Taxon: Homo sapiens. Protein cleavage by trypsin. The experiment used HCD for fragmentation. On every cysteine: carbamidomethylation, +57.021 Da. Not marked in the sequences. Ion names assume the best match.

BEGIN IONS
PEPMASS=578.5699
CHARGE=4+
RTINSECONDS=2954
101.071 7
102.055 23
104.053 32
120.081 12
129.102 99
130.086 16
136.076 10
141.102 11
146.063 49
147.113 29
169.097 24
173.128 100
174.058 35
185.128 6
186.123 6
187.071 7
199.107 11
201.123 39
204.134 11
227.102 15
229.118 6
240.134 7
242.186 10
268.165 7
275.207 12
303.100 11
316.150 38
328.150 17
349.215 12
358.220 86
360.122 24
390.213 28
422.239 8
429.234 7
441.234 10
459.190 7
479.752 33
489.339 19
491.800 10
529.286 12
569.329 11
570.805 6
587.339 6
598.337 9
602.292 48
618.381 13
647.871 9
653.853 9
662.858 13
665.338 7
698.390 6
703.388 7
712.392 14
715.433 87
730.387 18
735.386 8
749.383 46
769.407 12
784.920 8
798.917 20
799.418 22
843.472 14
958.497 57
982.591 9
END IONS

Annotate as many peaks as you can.
y1-H2O at 129.102, y6 at 715.433, y6^2 at 358.220, a1 at 146.063, b13^2 at 749.383, b1 at 174.058, imm. M at 104.053, y1 at 147.113, b3 at 360.122, imm. E at 102.055, b14^2+i at 799.418, b14^2 at 798.917, y4 at 489.339, internal PET at 328.150, y1-NH3 at 130.086, y5 at 618.381, y6-H2O^2 at 349.215, y2 at 275.207, internal PETLK at 569.329, b2 at 303.100, y9^2 at 491.800, internal PETL at 441.234, y9 at 982.591, internal VPA at 268.165, b4 at 459.190, b11^2 at 665.338

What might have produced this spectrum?
(+42.01)-MEGVEEKKKEVPAVPETLKK - 99%

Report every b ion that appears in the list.
b1, b2, b3, b4, b11, b13 and b14.

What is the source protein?
Large ribosomal subunit protein uL30 (RPL7, P18124), residues 1 to 20.

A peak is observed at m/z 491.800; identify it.
The peak at m/z 491.800 is the ion y9^2, which here means the last 9 residues (PAVPETLKK), charge 2+.

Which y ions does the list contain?
y1, y2, y4, y5, y6 and y9.